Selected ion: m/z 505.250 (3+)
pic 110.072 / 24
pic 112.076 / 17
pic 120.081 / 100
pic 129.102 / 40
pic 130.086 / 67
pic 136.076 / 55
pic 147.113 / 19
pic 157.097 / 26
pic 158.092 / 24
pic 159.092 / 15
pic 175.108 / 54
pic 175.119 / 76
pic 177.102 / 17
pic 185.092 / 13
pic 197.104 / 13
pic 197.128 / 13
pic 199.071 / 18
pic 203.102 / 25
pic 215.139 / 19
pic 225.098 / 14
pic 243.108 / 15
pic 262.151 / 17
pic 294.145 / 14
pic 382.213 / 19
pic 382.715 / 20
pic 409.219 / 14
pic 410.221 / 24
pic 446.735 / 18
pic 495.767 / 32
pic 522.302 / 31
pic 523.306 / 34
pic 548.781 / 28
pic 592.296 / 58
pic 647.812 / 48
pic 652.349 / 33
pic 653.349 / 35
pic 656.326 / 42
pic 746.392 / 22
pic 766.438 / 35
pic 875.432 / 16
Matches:
1. TTQSGFEGFLRDR, probability 0.99
PTMs: none | Chemical formula: C65H100N20O22 | Calculated mass: 1512.7321 Da | Cleavages seen: 6 of 12 | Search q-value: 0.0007 | Source protein: Uricase (uox, A0A8C4IAE6) | Location: 160-172 | Organism: Dicentrarchus labrax | Observed mass: 1512.728 Da
Annotated peaks: imm F (120.081) | y1-NH3 (158.092) | a2 (175.108) | y1 (175.119) | b2-H2O (185.092) | b2 (203.102) | y6²⁺ (382.213) | y7²⁺ (446.735) | y9²⁺ (548.781) | y10²⁺ (592.296) | y11-NH3²⁺ (647.812) | y11²⁺ (656.326) | y6-NH3 (746.392) | y7-NH3 (875.432)

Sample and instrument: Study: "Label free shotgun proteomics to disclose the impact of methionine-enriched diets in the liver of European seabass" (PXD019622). organism=Dicentrarchus labrax. The enzyme used for digestion was trypsin. Recorded on Q Exactive.